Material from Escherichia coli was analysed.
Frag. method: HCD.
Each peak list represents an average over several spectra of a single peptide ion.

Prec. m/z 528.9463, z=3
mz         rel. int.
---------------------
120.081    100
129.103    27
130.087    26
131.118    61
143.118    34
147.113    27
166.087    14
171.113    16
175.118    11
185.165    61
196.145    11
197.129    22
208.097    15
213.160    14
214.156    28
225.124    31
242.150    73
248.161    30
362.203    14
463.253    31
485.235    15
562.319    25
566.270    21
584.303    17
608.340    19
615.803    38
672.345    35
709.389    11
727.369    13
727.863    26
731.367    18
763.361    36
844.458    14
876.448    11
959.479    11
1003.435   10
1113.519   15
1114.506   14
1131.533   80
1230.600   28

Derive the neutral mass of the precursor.
1583.817 Da, obtained as 3 × (m/z − 1.00728).

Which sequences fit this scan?
#1 IQLVGDDLFVTNTK plus a sodium ion in place of a proton (+21.982 Da), site not determined [99%]

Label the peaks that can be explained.
147.113 → y1+
248.161 → y2+
362.203 → y3+
463.253 → y4+
562.319 → y5+
709.389 → y6+
959.479 → y8+
1131.533 → y10+
566.270 → y10++
1230.600 → y11+
615.803 → y11++
672.345 → y12++
242.150 → b2+
763.361 → b7+
876.448 → b8+
129.103 → y1-H2O+
130.087 → y1-NH3+
1113.519 → y10-H2O+
1114.506 → y10-NH3+
727.369 → y13-H2O++
727.863 → y13-NH3++
225.124 → b2-NH3+
608.340 → b6-H2O+
214.156 → a2+
185.165 → int LV-CO
213.160 → int LV
120.081 → imm. F

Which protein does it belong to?
Enolase (eno, P0A6P9), residues 312 to 325.

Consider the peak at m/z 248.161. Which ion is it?
The peak at m/z 248.161 is assigned to y2+, which represents the last 2 residues (TK), charge 1+.

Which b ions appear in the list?
b2, b7 and b8.